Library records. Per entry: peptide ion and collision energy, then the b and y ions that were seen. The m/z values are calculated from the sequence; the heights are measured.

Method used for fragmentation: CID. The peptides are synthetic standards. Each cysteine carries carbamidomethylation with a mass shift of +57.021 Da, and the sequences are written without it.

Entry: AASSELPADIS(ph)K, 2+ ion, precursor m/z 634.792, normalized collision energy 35
230.114;3 b3
314.111;6 y2
317.146;1 b4
355.660;1 y6²⁺
427.195;4 y3
446.188;33 b5
476.723;2 y8²⁺
520.239;6 y9²⁺
542.222;12 y4
559.272;45 b6
563.755;25 y10²⁺
599.274;7 y11²⁺
613.259;13 y5
656.325;1 b7
710.312;100 y6
727.362;4 b8
823.396;37 y7
842.389;5 b9
952.439;3 y8
955.473;11 b10
1039.471;8 y9
1122.471;1 b11
1126.503;6 y10

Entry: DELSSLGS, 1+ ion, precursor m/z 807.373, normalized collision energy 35
245.077;2 b2
358.161;6 b3
363.187;2 y4
445.193;4 b4
450.219;5 y5
532.225;7 b5
563.304;10 y6
645.309;100 b6
692.346;52 y7
702.330;46 b7

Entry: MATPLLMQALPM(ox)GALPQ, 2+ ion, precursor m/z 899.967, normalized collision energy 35
357.213;4 y3
514.269;2 b5
627.353;5 b6
729.360;100 y7
758.394;22 b7
842.444;22 y8
886.453;5 b8
913.481;4 y9
957.490;11 b9
1041.540;24 y10
1070.574;64 b10
1172.580;9 y11
1285.664;4 y12
1314.662;1 b12
1442.720;9 b14
1495.801;2 y14
1555.804;55 b15

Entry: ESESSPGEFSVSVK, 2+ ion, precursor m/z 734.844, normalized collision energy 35
333.213;3 y3
346.124;1 b3
432.282;2 y4
433.157;1 b4
519.314;8 y5
520.189;7 b5
617.241;1 b6
626.806;3 y12²⁺
666.382;12 y6
670.322;2 y13²⁺
795.425;2 y7
803.305;3 b8
852.446;3 y8
949.499;100 y9
950.374;26 b9
1036.531;12 y10
1037.406;4 b10
1123.563;8 y11
1136.474;2 b11
1252.606;1 y12
1322.575;5 b13

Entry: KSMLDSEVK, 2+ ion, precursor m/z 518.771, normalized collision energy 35
147.113;2 y1
216.134;3 b2
246.181;39 y2
411.207;2 y7²⁺
460.259;4 b4
462.256;36 y4
575.286;21 b5
577.283;12 y5
690.367;13 y6
791.360;62 b7
821.407;26 y7
890.429;28 b8
908.439;100 y8

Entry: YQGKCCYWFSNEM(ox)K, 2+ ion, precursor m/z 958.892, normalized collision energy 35
292.129;8 b2
294.148;6 y2
349.151;5 b3
423.191;4 y3
477.246;10 b4
480.689;2 b7²⁺
537.234;16 y4
560.742;19 y8²⁺
624.266;50 y5
637.276;24 b5
640.757;4 y9²⁺
647.263;8 b9²⁺
690.779;6 b10²⁺
720.773;2 y10²⁺
747.800;3 b11²⁺
771.334;74 y6
784.820;4 y11²⁺
797.307;23 b6
812.321;4 b12²⁺
813.331;100 y12²⁺
877.360;6 y13²⁺
885.839;17 b13²⁺
1120.477;20 y8
1146.450;69 b8
1280.507;24 y9
1293.518;45 b9
1380.550;14 b10
1440.538;62 y10
1494.593;3 b11
1623.635;19 b12
1625.655;20 y12

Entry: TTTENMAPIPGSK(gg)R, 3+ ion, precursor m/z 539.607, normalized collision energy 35
175.119;3 y1
203.103;4 b2
329.685;100 y5²⁺
386.227;2 y6²⁺
417.257;2 y2
433.193;2 b4
434.754;22 y7²⁺
470.272;11 y8²⁺
504.289;5 y3
561.310;7 y4
592.814;6 y10²⁺
657.335;3 y11²⁺
658.363;61 y5
678.276;6 b6
707.859;30 y12²⁺
721.851;2 b13²⁺
749.313;16 b7
771.447;1 y6
846.366;6 b8
868.500;6 y7
959.450;11 b9

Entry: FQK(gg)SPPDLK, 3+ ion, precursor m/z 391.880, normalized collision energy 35
147.113;3 y1
259.640;16 b3²⁺
260.197;76 y2
276.134;27 b2
285.168;87 y5²⁺
303.156;77 b4²⁺
328.684;10 y6²⁺
351.682;55 b5²⁺
375.224;6 y3
400.208;2 b6²⁺
449.753;40 y7²⁺
457.722;45 b7²⁺
472.277;63 y4
513.783;4 y8²⁺
514.264;3 b8²⁺
518.272;5 b3
569.329;100 y5
605.304;33 b4
656.361;7 y6
702.357;2 b5

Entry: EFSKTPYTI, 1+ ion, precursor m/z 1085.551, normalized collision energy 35
364.150;3 b3
492.245;23 b4
493.266;20 y4
593.293;100 b5
594.313;33 y5
690.346;3 b6
722.408;17 y6
809.440;19 y7
853.409;13 b7
954.457;35 b8
956.509;8 y8

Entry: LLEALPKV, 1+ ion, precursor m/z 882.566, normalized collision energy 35
343.234;100 y3
427.255;10 b4
456.318;11 y4
540.339;33 b5
637.392;4 b6
765.487;19 b7